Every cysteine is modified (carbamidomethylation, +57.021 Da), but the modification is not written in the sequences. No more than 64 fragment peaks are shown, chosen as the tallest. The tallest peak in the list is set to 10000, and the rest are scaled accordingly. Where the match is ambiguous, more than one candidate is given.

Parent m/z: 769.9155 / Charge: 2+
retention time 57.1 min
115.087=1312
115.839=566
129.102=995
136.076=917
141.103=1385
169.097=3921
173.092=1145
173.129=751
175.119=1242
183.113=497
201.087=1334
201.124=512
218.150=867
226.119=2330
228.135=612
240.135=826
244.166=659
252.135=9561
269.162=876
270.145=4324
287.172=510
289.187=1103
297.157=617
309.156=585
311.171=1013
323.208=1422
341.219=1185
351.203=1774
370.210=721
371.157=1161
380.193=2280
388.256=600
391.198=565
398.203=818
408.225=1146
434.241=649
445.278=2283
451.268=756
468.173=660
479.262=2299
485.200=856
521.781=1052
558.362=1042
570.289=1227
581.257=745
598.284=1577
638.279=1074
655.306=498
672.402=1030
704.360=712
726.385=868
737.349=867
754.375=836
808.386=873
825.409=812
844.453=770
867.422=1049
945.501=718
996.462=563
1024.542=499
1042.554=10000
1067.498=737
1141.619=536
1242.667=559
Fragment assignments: {"1042.554": "y11", "252.135": "int. PAT-H2O", "270.145": "int. PAT", "226.119": "b3", "479.262": "b6-H2O", "445.278": "y5", "380.193": "b5-H2O", "598.284": "int. PTGDNI", "341.219": "int. IGVA", "371.157": "int. PTGD", "289.187": "y3", "521.781": "y11^2", "867.422": "b10", "558.362": "y6", "672.402": "y7", "129.102": "y1-H2O", "269.162": "a4", "218.150": "y2", "485.200": "int. PTGDN", "240.135": "int. APA", "398.203": "b5", "844.453": "y9", "370.210": "a5", "945.501": "y10", "297.157": "b4", "228.135": "int. GVA", "388.256": "y4", "1242.667": "y13", "1141.619": "y12", "201.124": "y2-NH3", "1024.542": "y11-H2O"}
First choice: GAPATVPTGDNIGVAAK
Confidence: almost certain, 99%
Modified residues: none
Theoretical neutral mass: 1537.8100 Da
Error: +4.2 ppm
Matched intensity: 62%
Cleavages seen: 12 of 16
Specificity: one end was not made by the enzyme

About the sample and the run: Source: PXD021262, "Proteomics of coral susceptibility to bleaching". Conditions of this sample: organism: Montipora capitata; material: coral tissue and skeletal matrix. Protease for the digest: trypsin. Spectra were recorded on Q Exactive using HCD fragmentation.